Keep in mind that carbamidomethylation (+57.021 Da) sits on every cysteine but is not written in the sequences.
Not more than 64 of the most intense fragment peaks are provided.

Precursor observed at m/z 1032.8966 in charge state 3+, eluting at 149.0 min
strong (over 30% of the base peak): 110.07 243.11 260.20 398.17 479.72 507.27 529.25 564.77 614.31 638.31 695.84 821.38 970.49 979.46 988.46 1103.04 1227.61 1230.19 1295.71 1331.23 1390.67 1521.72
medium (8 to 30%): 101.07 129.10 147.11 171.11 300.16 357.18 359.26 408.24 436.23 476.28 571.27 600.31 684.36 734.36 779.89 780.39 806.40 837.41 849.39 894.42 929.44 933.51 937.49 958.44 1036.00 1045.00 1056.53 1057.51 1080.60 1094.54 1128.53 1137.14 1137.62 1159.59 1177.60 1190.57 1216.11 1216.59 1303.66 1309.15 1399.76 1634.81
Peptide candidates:
1. AVQHAMSVIGFSEEEIRQVLEVTALVLK: 90%
Precursor mass error: -0.3 ppm
Matched intensity: 31%
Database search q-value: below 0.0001
Protein match: Unconventional myosin-Ia (Myo1a, O88329)
Organism: Mus musculus
Neutral mass: 3095.668 Da
Order not fixed by the main ion series: A1-V2, S7-V8, G10-V19, L20-E21, V22-L25
Assigned peaks:
507.27,b(5)
1295.71,y(23)++
260.20,y(2)
110.07,imm. H
1331.23,y(24)++
1230.19,y(22)++
638.31,b(6)
436.23,b(4)
129.10,y(1)-H2O
1137.14,y(20)++
1080.60,y(19)++
1177.60,b(21)++
147.11,y(1)
101.07,imm. Q
933.51,y(25)+++
171.11,b(2)
806.40,b(8)-H2O
408.24,a(4)
1399.76,y(25)++
359.26,y(3)
1056.53,b(19)++
937.49,b(9)

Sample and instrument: Taxon: Mus musculus. Recorded for this sample: genotype: wild type; material: intestine; extract: integral membrane fraction (carbonate-extracted); time: adult. The protease here was trypsin.